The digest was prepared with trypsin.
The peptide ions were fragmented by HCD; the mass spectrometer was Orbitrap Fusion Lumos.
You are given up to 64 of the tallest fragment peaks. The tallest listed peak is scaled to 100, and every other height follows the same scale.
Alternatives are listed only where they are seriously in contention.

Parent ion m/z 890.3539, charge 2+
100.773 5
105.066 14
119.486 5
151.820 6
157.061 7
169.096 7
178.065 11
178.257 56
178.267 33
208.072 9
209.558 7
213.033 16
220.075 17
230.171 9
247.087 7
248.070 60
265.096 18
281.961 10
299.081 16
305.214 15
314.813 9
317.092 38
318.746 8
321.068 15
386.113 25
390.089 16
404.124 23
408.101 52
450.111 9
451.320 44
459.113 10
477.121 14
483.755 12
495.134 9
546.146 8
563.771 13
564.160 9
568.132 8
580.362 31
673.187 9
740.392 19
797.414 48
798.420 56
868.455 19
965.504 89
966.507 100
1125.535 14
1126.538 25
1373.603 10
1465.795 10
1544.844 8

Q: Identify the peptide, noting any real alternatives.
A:
  SC(cam)C(cam)SC(cam)C(cam)PAGC(cam)EK(tmtpro), 0.99

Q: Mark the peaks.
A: 451.320 y1, 580.362 y2, 740.392 y3, 797.414 y4, 868.455 y5, 965.504 y6, 1125.535 y7, 248.070 b2, 408.101 b3, 495.134 b4, 390.089 b3-H2O, 477.121 b4-H2O, 220.075 a2, 568.132 int(C(cam)C(cam)SC(cam)), 305.214 whole tag, 966.507 y6 isotope